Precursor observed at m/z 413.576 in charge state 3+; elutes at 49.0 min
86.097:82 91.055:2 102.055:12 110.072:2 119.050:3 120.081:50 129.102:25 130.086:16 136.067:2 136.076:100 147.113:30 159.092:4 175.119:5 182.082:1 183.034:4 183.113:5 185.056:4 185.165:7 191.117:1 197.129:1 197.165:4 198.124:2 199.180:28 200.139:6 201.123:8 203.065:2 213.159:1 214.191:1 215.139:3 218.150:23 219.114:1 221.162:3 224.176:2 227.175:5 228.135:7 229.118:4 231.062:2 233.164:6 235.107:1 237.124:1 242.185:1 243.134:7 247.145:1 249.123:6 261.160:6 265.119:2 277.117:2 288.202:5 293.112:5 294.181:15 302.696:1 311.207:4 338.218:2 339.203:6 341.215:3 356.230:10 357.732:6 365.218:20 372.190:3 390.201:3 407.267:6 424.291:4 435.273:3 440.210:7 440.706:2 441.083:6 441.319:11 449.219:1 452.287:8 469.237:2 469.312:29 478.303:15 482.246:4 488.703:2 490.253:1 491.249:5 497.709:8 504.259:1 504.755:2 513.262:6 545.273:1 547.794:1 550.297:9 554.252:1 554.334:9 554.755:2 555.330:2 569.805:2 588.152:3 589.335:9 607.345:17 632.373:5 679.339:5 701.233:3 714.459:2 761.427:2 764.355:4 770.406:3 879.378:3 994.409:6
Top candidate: KLNIYELFAK (99%)
Modified residues: none
Elemental formula: C60H95N13O15
Monoisotopic mass: 1237.7071 Da
Explained intensity: 69%
Cleavages seen: 8 of 9
Order taken from the database: K1-L2
Annotated peaks:
imm(L/I): 86.097
imm(E): 102.055
imm(F): 120.081
y1-H2O: 129.102
y1-NH3: 130.086
imm(Y): 136.076
y1: 147.113
y3++: 183.113
FA-CO internal: 191.117
y2-H2O: 200.139
y2-NH3: 201.123
a2: 214.191
EL-CO internal: 215.139
y2: 218.150
FA internal: 219.114
b2-H2O: 224.176
LN internal: 228.135
LF-CO internal: 233.164
b2: 242.185
EL internal: 243.134
LF internal: 261.160
YE-CO internal: 265.119
YE internal: 293.112
b3-H2O: 338.218
b3-NH3: 339.203
LNI internal: 341.215
b3: 356.230
y3: 365.218
ELF-H2O internal: 372.190
ELF internal: 390.201
a4: 441.319
b4-NH3: 452.287
b4: 469.312
y4: 478.303
y5-H2O: 589.335
y5: 607.345
b5: 632.373
b6: 761.427
y6: 770.406

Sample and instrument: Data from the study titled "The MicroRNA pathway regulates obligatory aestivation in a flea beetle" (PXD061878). Sample organism: Psylliodes chrysocephalus. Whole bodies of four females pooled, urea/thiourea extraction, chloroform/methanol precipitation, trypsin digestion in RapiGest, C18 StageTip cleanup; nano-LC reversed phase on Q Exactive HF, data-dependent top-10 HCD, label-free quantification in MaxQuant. Sample conditions: material: whole body, adult females (pool of 4). Peptides were produced with trypsin as the protease. Fragmentation = HCD.